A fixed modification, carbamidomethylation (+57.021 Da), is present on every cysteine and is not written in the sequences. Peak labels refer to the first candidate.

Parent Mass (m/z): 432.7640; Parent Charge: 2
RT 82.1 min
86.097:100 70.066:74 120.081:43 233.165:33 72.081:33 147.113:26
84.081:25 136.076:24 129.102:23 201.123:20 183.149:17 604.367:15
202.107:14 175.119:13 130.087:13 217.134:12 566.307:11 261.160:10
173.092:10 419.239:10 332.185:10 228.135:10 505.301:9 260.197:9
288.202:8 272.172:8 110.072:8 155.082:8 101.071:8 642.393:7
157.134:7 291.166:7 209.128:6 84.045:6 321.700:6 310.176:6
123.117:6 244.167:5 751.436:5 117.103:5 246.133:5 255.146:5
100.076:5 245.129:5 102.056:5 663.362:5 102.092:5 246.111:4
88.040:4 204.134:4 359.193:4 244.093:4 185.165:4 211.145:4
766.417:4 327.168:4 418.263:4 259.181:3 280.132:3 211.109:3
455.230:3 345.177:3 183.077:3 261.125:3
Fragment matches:
147.113,y1
260.197,y2
418.263,y4
505.301,y5
604.367,y6
751.436,y7
261.160,b2
129.102,y1-H2O
130.087,y1-NH3
201.123,y4-NH3++
233.165,a2
246.111,internal SSA
345.177,internal VSSA
359.193,internal SSAL
72.081,Imm-V
84.081,Imm-K-NH3
86.097,Imm-L/I
120.081,Imm-F
Peptide: LFVSSALK
P(correct): 99%
Theoretical neutral mass: 863.5117 Da
Error: +2.1 ppm
Explained intensity: 49%
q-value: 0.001
From protein: Defective in germ line development protein 3 (gld-3, Q95ZK7)
Protein positions: 44-51
Measured neutral mass: 863.513 Da

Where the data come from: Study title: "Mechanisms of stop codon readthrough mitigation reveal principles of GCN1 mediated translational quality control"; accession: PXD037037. The study's record names Caenorhabditis elegans and Homo sapiens. Digestion: trypsin. Mass spectrometer: Q Exactive HF. Fragmentation method: HCD.